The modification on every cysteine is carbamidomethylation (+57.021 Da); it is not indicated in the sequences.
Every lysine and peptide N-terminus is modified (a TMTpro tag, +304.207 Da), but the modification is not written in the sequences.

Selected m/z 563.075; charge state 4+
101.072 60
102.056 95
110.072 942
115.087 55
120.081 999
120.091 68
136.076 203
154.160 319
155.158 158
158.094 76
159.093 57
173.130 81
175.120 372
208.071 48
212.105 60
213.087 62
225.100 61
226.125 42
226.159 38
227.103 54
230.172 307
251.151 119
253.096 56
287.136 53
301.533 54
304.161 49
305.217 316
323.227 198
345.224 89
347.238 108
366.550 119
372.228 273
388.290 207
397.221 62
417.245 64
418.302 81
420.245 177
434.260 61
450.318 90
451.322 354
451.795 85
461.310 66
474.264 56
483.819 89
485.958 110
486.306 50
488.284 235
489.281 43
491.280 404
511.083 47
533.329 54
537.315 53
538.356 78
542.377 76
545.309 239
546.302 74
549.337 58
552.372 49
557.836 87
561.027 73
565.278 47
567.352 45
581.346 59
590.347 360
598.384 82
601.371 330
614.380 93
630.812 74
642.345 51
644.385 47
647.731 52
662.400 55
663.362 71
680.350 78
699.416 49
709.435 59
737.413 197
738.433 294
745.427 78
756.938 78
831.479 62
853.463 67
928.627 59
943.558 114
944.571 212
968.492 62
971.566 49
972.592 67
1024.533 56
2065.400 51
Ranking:
* DAVFLKDNHLAIER | 0.90
Formula: C89[13C]14H167N23[15N]4O28
Explained intensity: 43%
Order not fixed by the main ion series: L5-D7
Fragment ions: 175.120 y1, 304.161 y2, 417.245 y3, 488.284 y4, 601.371 y5, 738.433 y6, 756.938 y10^2+, 420.245 b1, 491.280 b2, 590.347 b3, 737.413 b4, 699.416 b7^2+, 158.094 y1-NH3, 287.136 y2-NH3, 102.056 imm E, 110.072 imm H, 120.081 imm F, 305.217 cleaved tag

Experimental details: The sample material stems from Mus musculus. Experimental condition: material: medial prefrontal cortex. For digestion, trypsin was used. Note that the instrument was Orbitrap Fusion Lumos.